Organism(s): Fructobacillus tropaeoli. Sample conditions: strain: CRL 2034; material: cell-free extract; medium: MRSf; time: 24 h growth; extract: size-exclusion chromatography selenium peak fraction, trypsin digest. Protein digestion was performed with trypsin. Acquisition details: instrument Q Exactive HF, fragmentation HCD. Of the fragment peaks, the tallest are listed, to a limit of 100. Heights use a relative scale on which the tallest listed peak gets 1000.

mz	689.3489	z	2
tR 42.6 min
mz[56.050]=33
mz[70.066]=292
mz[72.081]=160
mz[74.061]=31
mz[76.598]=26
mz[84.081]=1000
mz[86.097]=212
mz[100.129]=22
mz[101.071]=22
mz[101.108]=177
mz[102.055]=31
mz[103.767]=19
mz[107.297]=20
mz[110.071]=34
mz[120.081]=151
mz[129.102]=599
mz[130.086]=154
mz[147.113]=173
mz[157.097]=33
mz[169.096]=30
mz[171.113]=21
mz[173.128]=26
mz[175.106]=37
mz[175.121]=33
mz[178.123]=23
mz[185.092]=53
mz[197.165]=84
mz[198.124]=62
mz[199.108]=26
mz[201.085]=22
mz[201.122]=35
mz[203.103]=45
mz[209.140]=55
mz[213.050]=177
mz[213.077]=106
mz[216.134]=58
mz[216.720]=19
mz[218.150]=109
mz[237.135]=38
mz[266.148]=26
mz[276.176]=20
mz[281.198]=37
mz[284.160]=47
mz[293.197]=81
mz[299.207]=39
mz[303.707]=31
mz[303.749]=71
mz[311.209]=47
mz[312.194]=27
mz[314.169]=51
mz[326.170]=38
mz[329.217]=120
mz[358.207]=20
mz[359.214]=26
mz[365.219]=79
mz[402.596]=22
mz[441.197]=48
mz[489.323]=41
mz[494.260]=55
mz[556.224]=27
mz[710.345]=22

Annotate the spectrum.
147.11  y1+ +K
218.15  y2+ +A
365.22  y3+ +F
494.26  y4+ +E
216.13  b2+ +KS
329.22  b3+ +L
129.10  y1-H2O+
130.09  y1-NH3+
201.12  y2-NH3+
198.12  b2-H2O+
199.11  b2-NH3+
311.21  b3-H2O+
312.19  b3-NH3+
101.11  a1+
326.17  internal LPD
441.20  internal PDLD
556.22  internal PDLDD
70.07  immonium P
84.08  immonium K-NH3
86.10  immonium L/I
102.06  immonium E
120.08  immonium F

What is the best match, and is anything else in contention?
KSLPDLDDEFAK
Probability: 99%

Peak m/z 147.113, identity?
The ion observed at m/z 147.113 is y1+. It represents the last residue (K), charge 1+.